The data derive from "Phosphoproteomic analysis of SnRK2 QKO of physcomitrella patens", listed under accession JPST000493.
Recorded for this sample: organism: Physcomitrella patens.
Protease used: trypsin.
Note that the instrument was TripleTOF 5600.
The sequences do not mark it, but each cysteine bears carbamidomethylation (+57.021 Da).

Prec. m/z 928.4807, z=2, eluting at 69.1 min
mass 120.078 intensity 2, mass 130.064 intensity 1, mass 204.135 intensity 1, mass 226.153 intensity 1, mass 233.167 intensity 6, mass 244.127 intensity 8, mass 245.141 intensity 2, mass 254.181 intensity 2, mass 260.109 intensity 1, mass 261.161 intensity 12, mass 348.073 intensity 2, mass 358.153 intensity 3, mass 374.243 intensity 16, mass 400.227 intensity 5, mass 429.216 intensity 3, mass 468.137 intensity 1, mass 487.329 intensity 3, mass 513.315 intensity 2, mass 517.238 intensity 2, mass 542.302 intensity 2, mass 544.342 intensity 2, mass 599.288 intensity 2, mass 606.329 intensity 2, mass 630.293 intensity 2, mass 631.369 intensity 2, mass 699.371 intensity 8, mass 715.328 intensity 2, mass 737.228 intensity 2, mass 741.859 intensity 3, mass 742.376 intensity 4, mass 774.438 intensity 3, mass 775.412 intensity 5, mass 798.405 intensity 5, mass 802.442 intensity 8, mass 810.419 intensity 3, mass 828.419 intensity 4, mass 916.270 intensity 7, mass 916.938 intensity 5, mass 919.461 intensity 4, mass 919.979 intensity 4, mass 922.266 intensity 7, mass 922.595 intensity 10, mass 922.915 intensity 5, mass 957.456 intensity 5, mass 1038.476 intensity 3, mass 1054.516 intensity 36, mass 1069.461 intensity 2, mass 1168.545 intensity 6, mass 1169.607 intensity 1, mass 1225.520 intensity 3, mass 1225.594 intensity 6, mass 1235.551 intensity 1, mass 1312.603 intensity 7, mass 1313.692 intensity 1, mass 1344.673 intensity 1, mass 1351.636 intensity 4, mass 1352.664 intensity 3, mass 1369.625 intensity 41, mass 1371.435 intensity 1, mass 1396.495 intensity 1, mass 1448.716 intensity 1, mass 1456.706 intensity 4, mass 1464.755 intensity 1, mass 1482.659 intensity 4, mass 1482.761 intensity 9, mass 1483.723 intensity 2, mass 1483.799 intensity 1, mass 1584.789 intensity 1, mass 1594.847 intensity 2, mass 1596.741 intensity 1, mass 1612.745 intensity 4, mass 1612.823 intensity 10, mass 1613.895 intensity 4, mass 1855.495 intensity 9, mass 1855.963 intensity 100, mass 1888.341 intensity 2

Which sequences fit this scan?
FILIGSGNPEEGELRPQ (99%)

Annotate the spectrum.
120.078 -> F immonium, 233.167 -> a2, 244.127 -> y2, 261.161 -> b2, 374.243 -> b3, 400.227 -> y3, 487.329 -> b4, 513.315 -> y4, 544.342 -> b5, 631.369 -> b6, 699.371 -> y6, 741.859 -> y14^2, 798.405 -> y15^2, 802.442 -> b8, 810.419 -> y7-H2O, 828.419 -> y7, 919.461 -> prec-H2O^2, 919.979 -> prec-NH3^2, 957.456 -> y8, 1054.516 -> y9, 1168.545 -> y10, 1225.594 -> y11, 1312.603 -> y12, 1351.636 -> y13-H2O, 1369.625 -> y13, 1456.706 -> b14, 1594.847 -> b15-H2O, 1612.823 -> b15

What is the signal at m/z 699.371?
m/z 699.371, ion y6, the last 6 residues (GELRPQ), charge 1+.

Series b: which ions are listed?
b2, b3, b4, b5, b6, b8, b14 and b15.